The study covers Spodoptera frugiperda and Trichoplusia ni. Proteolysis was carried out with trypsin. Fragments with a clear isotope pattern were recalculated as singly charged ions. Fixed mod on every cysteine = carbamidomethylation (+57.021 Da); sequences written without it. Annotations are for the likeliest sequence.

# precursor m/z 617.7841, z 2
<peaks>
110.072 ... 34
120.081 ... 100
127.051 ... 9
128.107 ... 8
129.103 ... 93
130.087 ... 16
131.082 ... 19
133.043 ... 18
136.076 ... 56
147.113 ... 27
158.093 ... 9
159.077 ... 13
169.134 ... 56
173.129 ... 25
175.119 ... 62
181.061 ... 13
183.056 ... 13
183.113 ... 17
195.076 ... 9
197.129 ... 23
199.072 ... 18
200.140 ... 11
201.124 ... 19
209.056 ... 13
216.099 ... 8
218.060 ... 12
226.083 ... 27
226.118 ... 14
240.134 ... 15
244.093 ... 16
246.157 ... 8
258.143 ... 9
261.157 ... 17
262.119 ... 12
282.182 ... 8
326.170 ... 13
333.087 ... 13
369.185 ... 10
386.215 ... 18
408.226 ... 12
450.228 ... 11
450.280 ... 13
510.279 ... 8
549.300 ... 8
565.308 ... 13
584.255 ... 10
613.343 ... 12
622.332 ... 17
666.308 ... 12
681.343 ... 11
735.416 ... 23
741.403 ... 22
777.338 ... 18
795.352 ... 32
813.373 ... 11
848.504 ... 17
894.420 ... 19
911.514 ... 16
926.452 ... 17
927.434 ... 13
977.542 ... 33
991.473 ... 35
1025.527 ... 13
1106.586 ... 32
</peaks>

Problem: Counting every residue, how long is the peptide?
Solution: Peptide length = 10 residues.

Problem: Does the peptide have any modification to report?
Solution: No, nothing to report.

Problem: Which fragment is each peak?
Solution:
* 147.113 = y1
* 261.157 = y2
* 408.226 = y3
* 666.308 = y5
* 795.352 = y6
* 894.420 = y7
* 991.473 = y8
* 244.093 = b2
* 129.103 = y1-H2O
* 130.087 = y1-NH3
* 777.338 = y6-H2O
* 226.083 = b2-H2O
* 216.099 = a2
* 326.170 = internal PVE
* 584.255 = internal PVEEE
* 120.081 = imm(F)

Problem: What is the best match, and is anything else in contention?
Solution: ENPVEEEFNK (prob. 0.99)

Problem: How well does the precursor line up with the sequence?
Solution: Theoretical m/z 617.7829; mass error +1.9 ppm.